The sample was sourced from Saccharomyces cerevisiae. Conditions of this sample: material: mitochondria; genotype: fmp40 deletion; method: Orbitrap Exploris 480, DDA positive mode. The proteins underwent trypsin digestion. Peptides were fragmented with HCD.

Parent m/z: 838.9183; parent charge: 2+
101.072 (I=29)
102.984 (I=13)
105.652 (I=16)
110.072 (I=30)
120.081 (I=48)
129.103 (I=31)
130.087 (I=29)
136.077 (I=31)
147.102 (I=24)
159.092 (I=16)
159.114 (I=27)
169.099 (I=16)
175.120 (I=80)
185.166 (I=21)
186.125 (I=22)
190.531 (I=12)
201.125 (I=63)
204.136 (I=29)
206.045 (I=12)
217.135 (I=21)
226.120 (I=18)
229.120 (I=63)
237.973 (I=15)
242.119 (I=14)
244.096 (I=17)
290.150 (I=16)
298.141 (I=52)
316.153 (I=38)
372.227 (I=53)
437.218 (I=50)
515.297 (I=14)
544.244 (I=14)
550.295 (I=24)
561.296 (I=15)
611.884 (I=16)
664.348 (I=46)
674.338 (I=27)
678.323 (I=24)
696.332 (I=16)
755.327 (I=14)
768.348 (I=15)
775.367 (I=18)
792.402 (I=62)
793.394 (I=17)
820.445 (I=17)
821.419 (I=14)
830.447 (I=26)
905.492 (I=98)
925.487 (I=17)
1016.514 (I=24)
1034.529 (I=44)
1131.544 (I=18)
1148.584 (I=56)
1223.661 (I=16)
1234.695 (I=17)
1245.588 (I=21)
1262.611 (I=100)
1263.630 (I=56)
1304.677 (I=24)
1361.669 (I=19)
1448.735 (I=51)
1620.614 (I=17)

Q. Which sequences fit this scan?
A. VESVNNELQNIFDR
Confidence in the match: 99%

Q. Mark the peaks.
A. Q immonium at 101.072, F immonium at 120.081, y1 at 175.120, a2 at 201.125, b2 at 229.120, int NE at 244.096, y2 at 290.150, b3-H2O at 298.141, b3 at 316.153, y3 at 437.218, y4 at 550.295, y5 at 664.348, b7-NH3 at 755.327, y6-NH3 at 775.367, y6 at 792.402, y7 at 905.492, y8-H2O at 1016.514, y8 at 1034.529, y9-NH3 at 1131.544, y9 at 1148.584, y10-NH3 at 1245.588, y10 at 1262.611, y11 at 1361.669, y12 at 1448.735

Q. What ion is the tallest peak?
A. The identity of the m/z 1262.611 peak is y10: the last 10 residues (NNELQNIFDR), charge 1+.

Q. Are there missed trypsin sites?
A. Count: 0.

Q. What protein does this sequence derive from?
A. ATPase expression protein 1, mitochondrial (AEP1, P32493), residues 173 to 186.